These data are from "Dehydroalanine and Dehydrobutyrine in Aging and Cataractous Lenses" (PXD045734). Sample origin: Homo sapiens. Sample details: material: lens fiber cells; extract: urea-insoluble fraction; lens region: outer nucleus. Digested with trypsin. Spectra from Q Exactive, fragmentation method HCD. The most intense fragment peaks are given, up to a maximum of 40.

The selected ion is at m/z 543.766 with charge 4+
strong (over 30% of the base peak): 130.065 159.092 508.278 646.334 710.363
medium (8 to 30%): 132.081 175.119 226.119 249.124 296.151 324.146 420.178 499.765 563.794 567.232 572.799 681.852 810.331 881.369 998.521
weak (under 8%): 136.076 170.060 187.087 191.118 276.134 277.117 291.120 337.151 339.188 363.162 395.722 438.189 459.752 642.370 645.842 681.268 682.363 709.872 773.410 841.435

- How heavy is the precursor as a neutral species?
  The calculation (m/z − 1.00728) × 4 returns 2171.035 Da.

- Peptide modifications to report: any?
  Yes, the peptide has deamidation on Q9.

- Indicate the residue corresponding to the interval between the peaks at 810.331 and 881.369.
  They sit 71.038 apart, and that matches alanine (A) (residue mass 71.037).

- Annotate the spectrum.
  508.28 is y8++, 159.09 is imm W, 710.36 is y12++, 646.33 is y10++, 567.23 is b4, 175.12 is y1, 324.15 is b2, 572.80 is y9++, 681.85 is y11++, 499.77 is y8-NH3++, 810.33 is b6, 563.79 is y9-H2O++, 420.18 is b3-H2O, 296.15 is a2, 998.52 is y8-NH3, 881.37 is b7, 226.12 is internal PQ, 249.12 is internal FQ[Deamidated]-CO, 339.19 is y8+++, 277.12 is internal FQ[Deamidated], 438.19 is b3, 276.13 is internal GAF, 773.41 is y6-NH3, 459.75 is y7++, 395.72 is y6++, 642.37 is y5-NH3

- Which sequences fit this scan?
  HWNEWGAFQ[Deamidated]PQMQSLRR
Confidence: secure, 99%
Other candidates: none

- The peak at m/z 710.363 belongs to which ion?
  The signal at m/z 710.363 corresponds to y12++, namely the last 12 residues (GAFQPQMQSLRR), charge 2+.

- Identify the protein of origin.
  Beta-crystallin B1 (CRYBB1, P53674), residues 215 to 231.